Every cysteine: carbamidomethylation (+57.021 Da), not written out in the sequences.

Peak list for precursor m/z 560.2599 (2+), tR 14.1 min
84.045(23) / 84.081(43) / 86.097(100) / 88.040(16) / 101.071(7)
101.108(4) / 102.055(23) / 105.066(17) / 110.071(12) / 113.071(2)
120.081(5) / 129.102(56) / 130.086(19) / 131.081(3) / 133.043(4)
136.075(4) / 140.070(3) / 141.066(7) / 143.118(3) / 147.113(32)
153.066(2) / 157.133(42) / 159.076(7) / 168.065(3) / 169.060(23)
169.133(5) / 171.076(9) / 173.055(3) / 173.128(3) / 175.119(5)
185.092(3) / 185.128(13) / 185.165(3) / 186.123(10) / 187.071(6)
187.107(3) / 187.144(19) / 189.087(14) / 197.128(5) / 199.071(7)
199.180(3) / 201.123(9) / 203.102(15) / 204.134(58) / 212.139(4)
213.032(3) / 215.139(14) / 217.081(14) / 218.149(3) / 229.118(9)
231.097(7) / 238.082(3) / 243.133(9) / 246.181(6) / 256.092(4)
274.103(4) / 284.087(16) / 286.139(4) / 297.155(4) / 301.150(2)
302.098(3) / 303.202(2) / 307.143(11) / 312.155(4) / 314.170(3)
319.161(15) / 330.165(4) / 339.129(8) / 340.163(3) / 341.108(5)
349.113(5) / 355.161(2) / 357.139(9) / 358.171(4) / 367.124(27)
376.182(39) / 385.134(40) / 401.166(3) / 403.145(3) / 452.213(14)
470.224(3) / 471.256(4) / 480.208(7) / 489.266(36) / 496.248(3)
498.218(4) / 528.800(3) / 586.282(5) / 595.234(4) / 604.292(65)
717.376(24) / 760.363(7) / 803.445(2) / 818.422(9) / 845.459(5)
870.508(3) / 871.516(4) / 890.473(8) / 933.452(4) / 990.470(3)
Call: EGDTLDLGN(deam)GK 99%
Chemical formula: C45H74N12O21; Calculated mass: 1118.5091 Da; Mass error: -3.5 ppm; Share of listed intensity explained: 69%; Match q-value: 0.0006; Precursor neutral mass: 1118.505 Da
Annotated peaks:
147.113: y(1)
204.134: y(2)
319.161: y(3)
376.182: y(4)
489.266: y(5)
604.292: y(6)
717.376: y(7)
818.422: y(8)
933.452: y(9)
990.470: y(10)
187.071: b(2)
302.098: b(3)
403.145: b(4)
129.102: y(1)-H2O
130.086: y(1)-NH3
186.123: y(2)-H2O
187.107: y(2)-NH3
301.150: y(3)-H2O
358.171: y(4)-H2O
586.282: y(6)-H2O
169.060: b(2)-H2O
284.087: b(3)-H2O
385.134: b(4)-H2O
498.218: b(5)-H2O
102.055: a(1)
159.076: a(2)
274.103: a(3)
173.055: int GD
187.144: int TL-CO
189.087: int DT-CO
197.128: int TL-H2O
199.071: int DT-H2O
201.123: int LD-CO
215.139: int TL
217.081: int DT
229.118: int LD
286.139: int DLG
312.155: int DTL-H2O
330.165: int DTL
401.166: int DLGN(deam)
84.045: imm E-H2O
84.081: imm K-NH3
86.097: imm L/I
88.040: imm D
101.108: imm K

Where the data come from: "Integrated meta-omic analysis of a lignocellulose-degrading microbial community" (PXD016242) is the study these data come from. A cellulose-degrading, methane-producing microbial consortium (SEM1b) enriched from a biogas reactor was grown on spruce cellulose and sampled over its life cycle at eight time points in triplicate flasks. Metaproteomics, with metatranscriptomics and metabolomics, was used to estimate absolute protein and RNA levels and protein-to-RNA ratios per population over time. Sample conditions: organism: SEM1b microbial consortium (Ruminiclostridium thermocellum, Coprothermobacter proteolyticus, Methanothermobacter thermautotrophicus and others); material: cells from culture; medium: spruce cellulose medium; time: 18 h. The peptides come from proteins digested with trypsin. Acquired on Q Exactive with HCD.